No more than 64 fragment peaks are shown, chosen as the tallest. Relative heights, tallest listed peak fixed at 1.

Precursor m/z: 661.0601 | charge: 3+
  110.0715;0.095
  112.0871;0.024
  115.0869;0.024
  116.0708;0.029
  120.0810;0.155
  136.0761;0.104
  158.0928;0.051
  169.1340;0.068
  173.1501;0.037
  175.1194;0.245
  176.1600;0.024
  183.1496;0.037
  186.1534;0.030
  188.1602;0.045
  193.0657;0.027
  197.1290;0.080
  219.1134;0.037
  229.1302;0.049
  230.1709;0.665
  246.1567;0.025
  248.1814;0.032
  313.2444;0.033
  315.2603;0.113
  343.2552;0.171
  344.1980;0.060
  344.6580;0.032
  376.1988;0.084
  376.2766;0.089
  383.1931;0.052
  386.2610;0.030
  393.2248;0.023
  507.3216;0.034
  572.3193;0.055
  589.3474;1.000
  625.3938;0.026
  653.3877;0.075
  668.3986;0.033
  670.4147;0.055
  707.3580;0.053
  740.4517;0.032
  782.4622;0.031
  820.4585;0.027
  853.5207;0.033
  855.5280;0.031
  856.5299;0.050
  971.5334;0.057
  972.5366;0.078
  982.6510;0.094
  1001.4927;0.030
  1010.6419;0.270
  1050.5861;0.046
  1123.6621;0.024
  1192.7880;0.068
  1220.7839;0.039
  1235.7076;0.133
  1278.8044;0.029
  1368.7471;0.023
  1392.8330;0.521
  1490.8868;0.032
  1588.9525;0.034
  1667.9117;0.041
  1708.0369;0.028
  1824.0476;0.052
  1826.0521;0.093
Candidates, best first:
- [TMT6plex]-LYFK[TMT6plex]PIGDPVFAR (confident, 99%)
Modified residues: a TMT 6/10/11-plex tag on the N-terminus and a TMT 6/10/11-plex tag on K4
Theoretical neutral mass: 1980.1602 Da
Mass error: -0.9 ppm
Backbone bonds with an ion: 8 of 12
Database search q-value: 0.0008
From protein: Structural maintenance of chromosomes flexible hinge domain-containing protein 1 (SMCHD1, A6NHR9)
Residues: 1799-1811
Species: Homo sapiens
Order taken from the database: Y2-F3, P5-I6, G7-D8, P9-V10
Fragment annotation:
  110.0715;0.095 unassigned
  112.0871;0.024 Imm-R-NH3
  115.0869;0.024 unassigned
  116.0708;0.029 unassigned
  120.0810;0.155 Imm-F
  136.0761;0.104 Imm-Y
  158.0928;0.051 y1-NH3
  169.1340;0.068 PV-CO internal
  173.1501;0.037 unassigned
  175.1194;0.245 y1
  176.1600;0.024 unassigned
  183.1496;0.037 unassigned
  186.1534;0.030 unassigned
  188.1602;0.045 unassigned
  193.0657;0.027 unassigned
  197.1290;0.080 PV internal
  219.1134;0.037 FA internal
  229.1302;0.049 y2-NH3
  230.1709;0.665 intact tag
  246.1567;0.025 y2
  248.1814;0.032 unassigned
  313.2444;0.033 unassigned
  315.2603;0.113 a1
  343.2552;0.171 b1
  344.1980;0.060 PVF internal
  344.6580;0.032 unassigned
  376.1988;0.084 y3-NH3
  376.2766;0.089 unassigned
  383.1931;0.052 PIGD internal
  386.2610;0.030 unassigned
  393.2248;0.023 y3
  507.3216;0.034 unassigned
  572.3193;0.055 y5-NH3
  589.3474;1.000 y5
  625.3938;0.026 a3
  653.3877;0.075 b3
  668.3986;0.033 YFK[TMT6plex] internal
  670.4147;0.055 unassigned
  707.3580;0.053 unassigned
  740.4517;0.032 unassigned
  782.4622;0.031 unassigned
  820.4585;0.027 unassigned
  853.5207;0.033 unassigned
  855.5280;0.031 unassigned
  856.5299;0.050 unassigned
  971.5334;0.057 y9
  972.5366;0.078 unassigned
  982.6510;0.094 a4
  1001.4927;0.030 unassigned
  1010.6419;0.270 b4
  1050.5861;0.046 unassigned
  1123.6621;0.024 unassigned
  1192.7880;0.068 a6
  1220.7839;0.039 b6
  1235.7076;0.133 unassigned
  1278.8044;0.029 unassigned
  1368.7471;0.023 unassigned
  1392.8330;0.521 b8
  1490.8868;0.032 unassigned
  1588.9525;0.034 b10
  1667.9117;0.041 unassigned
  1708.0369;0.028 unassigned
  1824.0476;0.052 unassigned
  1826.0521;0.093 unassigned

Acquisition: Taxonomy: Homo sapiens. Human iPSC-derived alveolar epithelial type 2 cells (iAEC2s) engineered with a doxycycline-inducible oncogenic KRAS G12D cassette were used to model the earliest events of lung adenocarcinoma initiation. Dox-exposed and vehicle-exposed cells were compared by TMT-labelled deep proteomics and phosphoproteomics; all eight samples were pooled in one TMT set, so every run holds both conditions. The proteins had been digested by trypsin. Note that the instrument was Q Exactive HF-X. Processing: isotope clusters collapsed and converted to charge 1; other peaks left as measured.